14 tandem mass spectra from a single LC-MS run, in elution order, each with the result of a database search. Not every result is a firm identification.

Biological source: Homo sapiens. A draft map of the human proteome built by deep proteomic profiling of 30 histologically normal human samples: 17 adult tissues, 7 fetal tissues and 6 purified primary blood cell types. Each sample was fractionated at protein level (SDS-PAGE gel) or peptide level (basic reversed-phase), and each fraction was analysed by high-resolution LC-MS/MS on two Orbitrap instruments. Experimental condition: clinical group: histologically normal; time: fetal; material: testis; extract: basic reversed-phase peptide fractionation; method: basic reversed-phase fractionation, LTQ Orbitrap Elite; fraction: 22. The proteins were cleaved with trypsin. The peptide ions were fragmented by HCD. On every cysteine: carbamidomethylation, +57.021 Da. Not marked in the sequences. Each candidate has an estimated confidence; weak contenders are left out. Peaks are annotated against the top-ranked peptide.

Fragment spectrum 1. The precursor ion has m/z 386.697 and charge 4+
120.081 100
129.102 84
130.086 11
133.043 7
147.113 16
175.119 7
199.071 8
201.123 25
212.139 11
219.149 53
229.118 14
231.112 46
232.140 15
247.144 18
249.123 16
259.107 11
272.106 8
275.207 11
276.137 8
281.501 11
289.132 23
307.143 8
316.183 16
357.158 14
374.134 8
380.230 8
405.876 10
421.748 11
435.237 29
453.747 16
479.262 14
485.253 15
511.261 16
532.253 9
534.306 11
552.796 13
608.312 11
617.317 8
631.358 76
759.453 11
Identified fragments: [(147.113, "y1"), (275.207, "y2"), (435.237, "y3"), (534.306, "y4"), (631.358, "y5"), (316.183, "y5^2"), (759.453, "y6"), (380.230, "y6^2"), (453.747, "y7^2"), (511.261, "y8^2"), (247.144, "b2"), (129.102, "y1-H2O"), (130.086, "y1-NH3"), (421.748, "y7-CH4SO^2"), (479.262, "y8-CH4SO^2"), (219.149, "a2"), (201.123, "internal VE-CO"), (229.118, "internal VE"), (276.137, "internal M[+15.9949]K"), (289.132, "internal CK"), (357.158, "internal PVC"), (485.253, "internal KPVC"), (120.081, "imm(F)"), (133.043, "imm(C(cam))")]
Peptide call: FVEFDM[+15.9949]KPVCKK (confidence 99%)

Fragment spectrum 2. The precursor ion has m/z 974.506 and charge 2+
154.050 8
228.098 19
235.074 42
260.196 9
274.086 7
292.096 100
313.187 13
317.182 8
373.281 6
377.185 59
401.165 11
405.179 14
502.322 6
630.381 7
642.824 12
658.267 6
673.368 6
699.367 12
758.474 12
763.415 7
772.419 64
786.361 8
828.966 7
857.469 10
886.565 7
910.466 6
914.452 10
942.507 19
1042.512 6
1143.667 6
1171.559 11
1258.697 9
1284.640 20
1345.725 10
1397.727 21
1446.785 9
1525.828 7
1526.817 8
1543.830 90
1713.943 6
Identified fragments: [(260.196, "y2"), (373.281, "y3"), (502.322, "y4"), (630.381, "y5"), (758.474, "y6"), (886.565, "y7"), (1143.667, "y9"), (1258.697, "y10"), (1345.725, "y11"), (673.368, "y11^2"), (1446.785, "y12"), (1543.830, "y13"), (772.419, "y13^2"), (828.966, "y14^2"), (1713.943, "y15"), (857.469, "y15^2"), (235.074, "b2"), (292.096, "b3"), (405.179, "b4"), (1525.828, "y13-H2O"), (763.415, "y13-H2O^2"), (228.098, "b3-CH4SO"), (274.086, "b3-H2O"), (377.185, "a4"), (942.507, "parent-CH4SO^2"), (401.165, "internal PTSD"), (658.267, "internal PTSDEQ")]
Peptide call: SM[+15.9949]GLPTSDEQKKQEILK (confidence 99%)

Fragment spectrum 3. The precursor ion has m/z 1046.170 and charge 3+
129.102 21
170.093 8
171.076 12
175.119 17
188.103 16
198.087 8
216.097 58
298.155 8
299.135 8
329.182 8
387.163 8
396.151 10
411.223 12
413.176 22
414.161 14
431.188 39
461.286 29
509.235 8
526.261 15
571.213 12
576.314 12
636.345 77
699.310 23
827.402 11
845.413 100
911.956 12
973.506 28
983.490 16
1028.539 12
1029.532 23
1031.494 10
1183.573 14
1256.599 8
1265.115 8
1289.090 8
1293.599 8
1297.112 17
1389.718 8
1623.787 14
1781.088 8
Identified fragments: [(461.286, "y3"), (576.314, "y4"), (845.413, "y7"), (973.506, "y8"), (1623.787, "y14"), (911.956, "y16^2"), (1297.112, "y23^2"), (216.097, "b2"), (431.188, "b4"), (129.102, "y1-H2O"), (827.402, "y7-H2O"), (1031.494, "y18-NH3^2"), (1265.115, "y23-CH4SO^2"), (198.087, "b2-H2O"), (413.176, "b4-H2O"), (414.161, "b4-NH3"), (526.261, "b5-H2O"), (188.103, "a2"), (329.182, "internal NTI"), (387.163, "internal NNGT"), (571.213, "internal PGDDW"), (699.310, "internal PGDDWK")]
Peptide call: NTNTINNGTQQQAQSM[+15.9949]TTTIKPGDDWKK (confidence 90%)

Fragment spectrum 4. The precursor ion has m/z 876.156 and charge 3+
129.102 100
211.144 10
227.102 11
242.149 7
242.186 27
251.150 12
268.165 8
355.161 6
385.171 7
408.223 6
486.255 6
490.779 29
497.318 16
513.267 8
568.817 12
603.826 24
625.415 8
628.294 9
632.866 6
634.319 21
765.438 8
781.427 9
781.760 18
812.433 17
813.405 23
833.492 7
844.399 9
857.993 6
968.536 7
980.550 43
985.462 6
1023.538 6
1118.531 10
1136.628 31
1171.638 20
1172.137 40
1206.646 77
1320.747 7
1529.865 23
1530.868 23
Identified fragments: [(497.318, "y4"), (625.415, "y5"), (980.550, "y8"), (490.779, "y8^2"), (1206.646, "y10"), (603.826, "y10^2"), (1529.865, "y13"), (765.438, "y13^2"), (857.993, "y15^2"), (1171.638, "y21^2"), (781.427, "y21^3"), (268.165, "b2-NH3"), (129.102, "a1"), (211.144, "internal PL"), (227.102, "internal PE"), (385.171, "internal PATD"), (513.267, "internal PATDK"), (628.294, "internal PATDKD"), (781.760, "y21^3+i"), (1172.137, "y21^2+i"), (1530.868, "y13+i")]
Peptide call: [+43.0058]-LKPATDKDGKPLLPEPEEKPKPR (confidence 90%)

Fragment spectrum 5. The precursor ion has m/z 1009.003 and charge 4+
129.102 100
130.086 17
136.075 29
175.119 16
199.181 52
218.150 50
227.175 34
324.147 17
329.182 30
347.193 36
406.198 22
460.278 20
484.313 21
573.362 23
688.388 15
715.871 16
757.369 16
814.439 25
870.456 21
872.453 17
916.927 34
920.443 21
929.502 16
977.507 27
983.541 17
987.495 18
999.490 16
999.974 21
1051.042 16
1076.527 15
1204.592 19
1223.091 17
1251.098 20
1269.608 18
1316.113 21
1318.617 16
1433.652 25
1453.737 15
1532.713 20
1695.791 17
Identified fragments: [(218.150, "y2"), (347.193, "y3"), (460.278, "y4"), (573.362, "y5"), (688.388, "y6"), (1076.527, "y9"), (1204.592, "y10"), (1318.617, "y11"), (1433.652, "y12"), (1532.713, "y13"), (1695.791, "y14"), (916.927, "y15^2"), (1251.098, "y22^2"), (227.175, "b2"), (484.313, "b4"), (870.456, "b7"), (983.541, "b8"), (929.502, "b16^2"), (1051.042, "b18^2"), (129.102, "y1-H2O"), (130.086, "y1-NH3"), (329.182, "y3-H2O"), (977.507, "b17-H2O^2"), (199.181, "a2"), (406.198, "internal ELY"), (136.075, "imm(Y)")]
Peptide call: ILKEEQELYQKEGLGVNEVHYVDNQDCIDLIEAK picked at isotope +1 (confidence 90%)

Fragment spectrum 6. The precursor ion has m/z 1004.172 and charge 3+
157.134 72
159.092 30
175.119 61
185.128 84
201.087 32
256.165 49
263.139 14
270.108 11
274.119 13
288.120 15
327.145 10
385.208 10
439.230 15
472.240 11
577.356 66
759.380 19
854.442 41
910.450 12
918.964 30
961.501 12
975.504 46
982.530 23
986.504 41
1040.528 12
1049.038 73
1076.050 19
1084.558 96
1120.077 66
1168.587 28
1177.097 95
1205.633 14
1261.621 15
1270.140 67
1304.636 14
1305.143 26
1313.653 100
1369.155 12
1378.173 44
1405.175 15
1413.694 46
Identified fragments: [(175.119, "y1"), (577.356, "y4"), (1205.633, "y10"), (854.442, "y15^2"), (918.964, "y16^2"), (975.504, "y17^2"), (1049.038, "y18^2"), (1084.558, "y19^2"), (1120.077, "y20^2"), (1177.097, "y21^2"), (1270.140, "y22^2"), (1313.653, "y23^2"), (1378.173, "y24^2"), (1413.694, "y25^2"), (185.128, "b2"), (256.165, "b3"), (385.208, "b4"), (472.240, "b5"), (910.450, "y16-NH3^2"), (1040.528, "y18-NH3^2"), (1076.050, "y19-NH3^2"), (1168.587, "y21-NH3^2"), (1261.621, "y22-NH3^2"), (1305.143, "y23-NH3^2"), (1405.175, "y25-NH3^2"), (157.134, "a2"), (201.087, "internal AE"), (270.108, "internal AES-H2O"), (274.119, "internal SW"), (288.120, "internal AES"), (159.092, "imm(W)")]
Peptide call: ALAESWNAAFLESSAKENQTAVDVFRR (confidence 99%)

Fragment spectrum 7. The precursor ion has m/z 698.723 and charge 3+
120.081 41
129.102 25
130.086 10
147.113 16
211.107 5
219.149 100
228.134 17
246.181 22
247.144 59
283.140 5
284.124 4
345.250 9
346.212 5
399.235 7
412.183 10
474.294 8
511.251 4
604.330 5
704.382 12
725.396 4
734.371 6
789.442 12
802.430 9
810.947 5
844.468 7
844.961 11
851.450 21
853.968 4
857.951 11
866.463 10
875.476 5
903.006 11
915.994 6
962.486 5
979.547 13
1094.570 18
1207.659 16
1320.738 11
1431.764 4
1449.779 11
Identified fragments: [(147.113, "y1"), (246.181, "y2"), (345.250, "y3"), (474.294, "y4"), (704.382, "y6"), (851.450, "y7"), (979.547, "y8"), (1094.570, "y9"), (1207.659, "y10"), (604.330, "y10^2"), (1320.738, "y11"), (1449.779, "y12"), (725.396, "y12^2"), (789.442, "y13^2"), (903.006, "y15^2"), (129.102, "y1-H2O"), (130.086, "y1-NH3"), (1431.764, "y12-H2O"), (844.468, "y14-H2O^2"), (844.961, "y14-NH3^2"), (802.430, "b13-NH3^2"), (915.994, "b15-H2O^2"), (219.149, "internal FV-CO"), (228.134, "internal VQ"), (247.144, "internal FV"), (120.081, "imm(F)")]
Peptide call: [+43.0058]-VFVQKEILDKFTEEVVK (confidence 90%); alternatively VFVQK[+43.0058]EILDKFTEEVVK (confidence 10%)
Positional isomers that this scan does not fully resolve.

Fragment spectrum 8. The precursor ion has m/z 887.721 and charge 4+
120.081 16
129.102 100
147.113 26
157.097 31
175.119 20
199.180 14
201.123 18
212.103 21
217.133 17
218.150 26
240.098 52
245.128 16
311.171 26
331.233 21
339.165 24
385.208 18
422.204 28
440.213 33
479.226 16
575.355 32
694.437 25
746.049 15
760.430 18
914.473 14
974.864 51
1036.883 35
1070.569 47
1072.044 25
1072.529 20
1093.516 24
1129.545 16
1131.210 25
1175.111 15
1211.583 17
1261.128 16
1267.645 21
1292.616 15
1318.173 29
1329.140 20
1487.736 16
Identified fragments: [(147.113, "y1"), (218.150, "y2"), (331.233, "y3"), (575.355, "y5"), (760.430, "y7"), (974.864, "y25^3"), (1036.883, "y27^3"), (1070.569, "y28^3"), (240.098, "b2"), (339.165, "b3"), (440.213, "b4"), (129.102, "y1-H2O"), (201.123, "y2-NH3"), (422.204, "b4-H2O"), (479.226, "b5-H2O"), (212.103, "a2"), (311.171, "a3"), (217.133, "internal PF-CO"), (245.128, "internal PF"), (120.081, "imm(F)")]
Peptide call: [-17.0265]-QQVTGEPQERDKALQELRQELNTLANPFLAK (confidence 90%)

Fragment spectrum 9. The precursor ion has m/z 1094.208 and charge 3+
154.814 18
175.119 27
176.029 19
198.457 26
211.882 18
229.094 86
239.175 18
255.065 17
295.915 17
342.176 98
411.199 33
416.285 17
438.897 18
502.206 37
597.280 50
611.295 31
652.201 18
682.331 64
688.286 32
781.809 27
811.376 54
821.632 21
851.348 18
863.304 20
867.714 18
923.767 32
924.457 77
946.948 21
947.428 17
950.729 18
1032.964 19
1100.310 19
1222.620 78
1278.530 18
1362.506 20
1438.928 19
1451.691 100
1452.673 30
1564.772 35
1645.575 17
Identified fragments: [(175.119, "y1"), (611.295, "y4"), (682.331, "y5"), (811.376, "y6"), (924.457, "y7"), (1222.620, "y10"), (1451.691, "y12"), (1564.772, "y13"), (229.094, "b2"), (342.176, "b3"), (502.206, "b4"), (688.286, "b5"), (851.348, "b6")]
Peptide call: [+43.0058]-GQICWYQKPGVGLDAINDANLLEACIYR (confidence 90%)

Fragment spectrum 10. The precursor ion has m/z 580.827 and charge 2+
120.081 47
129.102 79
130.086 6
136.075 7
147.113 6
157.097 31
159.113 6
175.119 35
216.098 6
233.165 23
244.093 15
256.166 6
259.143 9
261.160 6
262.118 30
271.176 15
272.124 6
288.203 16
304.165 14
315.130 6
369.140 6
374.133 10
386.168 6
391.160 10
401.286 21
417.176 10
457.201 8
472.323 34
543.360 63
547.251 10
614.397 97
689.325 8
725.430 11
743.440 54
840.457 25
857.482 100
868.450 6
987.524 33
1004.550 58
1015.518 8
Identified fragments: [(175.119, "y1"), (288.203, "y2"), (401.286, "y3"), (472.323, "y4"), (543.360, "y5"), (614.397, "y6"), (743.440, "y7"), (857.482, "y8"), (1004.550, "y9"), (157.097, "b1"), (304.165, "b2"), (547.251, "b4"), (689.325, "b6"), (271.176, "y2-NH3"), (725.430, "y7-H2O"), (840.457, "y8-NH3"), (987.524, "y9-NH3"), (129.102, "a1"), (216.098, "internal NE-CO"), (244.093, "internal NE"), (256.166, "internal AAI"), (262.118, "internal FN"), (272.124, "internal EAA"), (315.130, "internal NEA"), (386.168, "internal NEAA"), (391.160, "internal FNE"), (120.081, "imm(F)")]
Peptide call: [+43.0058]-LFNEAAAIIR (confidence 99%)

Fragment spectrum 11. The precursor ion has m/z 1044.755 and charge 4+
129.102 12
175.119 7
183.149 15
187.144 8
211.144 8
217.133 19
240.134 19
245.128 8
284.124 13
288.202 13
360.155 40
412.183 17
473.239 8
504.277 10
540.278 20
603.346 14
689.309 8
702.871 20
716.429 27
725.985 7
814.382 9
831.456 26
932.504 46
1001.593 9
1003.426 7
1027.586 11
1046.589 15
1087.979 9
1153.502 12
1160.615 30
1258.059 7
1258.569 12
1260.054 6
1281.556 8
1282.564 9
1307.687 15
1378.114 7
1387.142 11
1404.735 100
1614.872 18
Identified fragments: [(175.119, "y1"), (288.202, "y2"), (504.277, "y4"), (603.346, "y5"), (716.429, "y6"), (831.456, "y7"), (932.504, "y8"), (1160.615, "y10"), (1307.687, "y11"), (1404.735, "y12"), (702.871, "y12^2"), (1614.872, "y14"), (1027.586, "y9-H2O"), (240.134, "b2-H2O"), (183.149, "internal LP-CO"), (211.144, "internal LP"), (217.133, "internal PF-CO"), (245.128, "internal PF"), (284.124, "internal PAD"), (360.155, "internal PFD"), (412.183, "internal PADQ"), (473.239, "internal LPFD"), (540.278, "internal PADQK"), (689.309, "internal PFDLTD")]
Peptide call: [+43.0058]-TLPADQKPECRPYWEKDDASMPLPFDLTDIVSELR (confidence 90%)

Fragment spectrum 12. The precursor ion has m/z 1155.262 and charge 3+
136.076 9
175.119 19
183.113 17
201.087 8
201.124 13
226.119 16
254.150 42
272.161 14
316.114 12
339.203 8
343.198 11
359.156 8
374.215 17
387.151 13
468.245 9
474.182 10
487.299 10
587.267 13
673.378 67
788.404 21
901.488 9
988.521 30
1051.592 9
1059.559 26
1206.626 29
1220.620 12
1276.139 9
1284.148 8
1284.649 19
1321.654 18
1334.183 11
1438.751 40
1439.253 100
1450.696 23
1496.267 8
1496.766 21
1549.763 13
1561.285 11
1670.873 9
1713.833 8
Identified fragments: [(175.119, "y1"), (374.215, "y3"), (487.299, "y4"), (673.378, "y5"), (788.404, "y6"), (901.488, "y7"), (988.521, "y8"), (1059.559, "y9"), (1206.626, "y10"), (1321.654, "y11"), (1450.696, "y12"), (1549.763, "y13"), (1284.148, "y21^2"), (1438.751, "y24^2"), (1496.267, "y25^2"), (201.124, "b2"), (272.161, "b3"), (343.198, "b4"), (587.267, "b6"), (183.113, "b2-H2O"), (254.150, "b3-H2O"), (201.087, "internal AE"), (316.114, "internal AED"), (359.156, "internal SAAE"), (387.151, "internal AAED"), (136.076, "imm(Y)"), (1284.649, "y21^2+i"), (1439.253, "y24^2+i"), (1496.766, "y25^2+i")]
Peptide call: LSAAEDPLVQSLRQELYVEDFASIDWLAQR picked at isotope +1 (confidence 60%); alternatively LSAAEDPLVQSLRQ[+0.9840]ELYVEDFASIDWLAQR (confidence 25%)
The extra dalton could be deamidation or an isotope peak.

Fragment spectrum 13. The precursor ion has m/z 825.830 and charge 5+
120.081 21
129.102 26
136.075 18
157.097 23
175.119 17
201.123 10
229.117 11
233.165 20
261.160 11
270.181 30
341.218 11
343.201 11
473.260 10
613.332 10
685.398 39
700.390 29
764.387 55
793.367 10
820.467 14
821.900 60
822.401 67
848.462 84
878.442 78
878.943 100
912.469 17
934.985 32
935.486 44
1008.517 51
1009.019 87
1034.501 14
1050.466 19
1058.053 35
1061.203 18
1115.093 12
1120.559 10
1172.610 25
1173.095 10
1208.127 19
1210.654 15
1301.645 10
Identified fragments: [(175.119, "y1"), (700.390, "y6"), (912.469, "y8"), (764.387, "y14^2"), (821.900, "y15^2"), (878.442, "y16^2"), (934.985, "y17^2"), (1008.517, "y18^2"), (1058.053, "y19^2"), (157.097, "b1"), (270.181, "b2"), (341.218, "b3"), (685.398, "b6"), (343.201, "b6^2"), (848.462, "b7"), (473.260, "b8^2"), (1210.654, "b11"), (1120.559, "b21-NH3^2"), (129.102, "a1"), (820.467, "a7"), (201.123, "internal VE-CO"), (229.117, "internal VE"), (233.165, "internal FL-CO"), (261.160, "internal FL"), (120.081, "imm(F)"), (136.075, "imm(Y)"), (822.401, "y15^2+i"), (878.943, "y16^2+i"), (935.486, "y17^2+i"), (1009.019, "y18^2+i")]
Peptide call: [+43.0058]-LLASTRYPPPAVESDAADIVFLIDSSEGVRPDGFAHIR (confidence 90%)

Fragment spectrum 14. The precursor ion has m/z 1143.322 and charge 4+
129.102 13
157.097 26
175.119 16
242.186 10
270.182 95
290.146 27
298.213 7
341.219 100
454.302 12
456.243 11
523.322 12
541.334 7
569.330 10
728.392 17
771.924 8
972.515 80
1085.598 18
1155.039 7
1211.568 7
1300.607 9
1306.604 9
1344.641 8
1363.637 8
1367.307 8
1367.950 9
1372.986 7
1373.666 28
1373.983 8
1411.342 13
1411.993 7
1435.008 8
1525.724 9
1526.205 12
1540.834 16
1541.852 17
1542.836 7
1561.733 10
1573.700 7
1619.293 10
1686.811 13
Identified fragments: [(175.119, "y1"), (290.146, "y2"), (728.392, "y6"), (972.515, "y8"), (1085.598, "y9"), (1540.834, "y13"), (1525.724, "y25^2"), (1372.986, "y35^3"), (157.097, "b1"), (270.182, "b2"), (341.219, "b3"), (454.302, "b4"), (541.334, "b5"), (523.322, "b5-H2O"), (129.102, "a1"), (242.186, "a2"), (298.213, "internal IAL"), (456.243, "internal PTEK"), (569.330, "internal PTEKL")]
Peptide call: [+43.0058]-LIALSIDSVEDHLAWSKDINAYNCEEPTEKLPFPIIDDR (confidence 90%)